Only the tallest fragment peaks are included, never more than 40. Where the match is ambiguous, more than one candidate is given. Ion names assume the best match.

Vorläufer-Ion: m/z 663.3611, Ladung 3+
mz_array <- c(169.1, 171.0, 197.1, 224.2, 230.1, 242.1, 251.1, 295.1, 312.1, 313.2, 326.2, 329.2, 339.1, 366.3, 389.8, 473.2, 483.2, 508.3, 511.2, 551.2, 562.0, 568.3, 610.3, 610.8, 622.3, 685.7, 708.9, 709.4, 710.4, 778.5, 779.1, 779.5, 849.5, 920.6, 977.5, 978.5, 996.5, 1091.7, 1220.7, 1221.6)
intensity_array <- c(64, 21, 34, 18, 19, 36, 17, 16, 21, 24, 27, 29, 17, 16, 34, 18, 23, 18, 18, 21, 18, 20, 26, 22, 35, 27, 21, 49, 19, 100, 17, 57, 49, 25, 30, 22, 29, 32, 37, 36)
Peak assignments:
511.2,y4
610.3,y5
778.5,y7
389.8,y7++
849.5,y8
920.6,y9
977.5,y10
1091.7,y11
1220.7,y12
610.8,y12++
708.9,y14++
230.1,b3
313.2,b4-H2O
483.2,b6-H2O
473.2,y14+++ or a6
978.5,y10 13C
Peptide: AASTAVAPVENGAAPAVAHKR - 98%
Chemical formula: C85H142N28O27 | Theoretical neutral mass: 1987.0599 Da | Error: +0.8 ppm | Intensity explained: 43% | Observed mass: 1987.061 Da | Order taken from the database: A1-S3, T4-A7, P8-V9, P15-A16, A18-R21

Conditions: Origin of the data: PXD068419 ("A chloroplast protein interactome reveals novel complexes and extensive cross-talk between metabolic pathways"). Derived from Chlamydomonas reinhardtii. Experimental condition: material: cells; genotype: expressing Venus-3xFLAG-tagged chloroplast protein; treatment: anti-FLAG affinity purification; medium: TP medium, air bubbling, 150 umol photons m-2 s-1 light; extract: FLAG pull-down eluate, in-gel tryptic digest. Proteins were digested with trypsin. The instrument in this experiment was Orbitrap Fusion Lumos. Fragment m/z values are accurate only to about 0.5.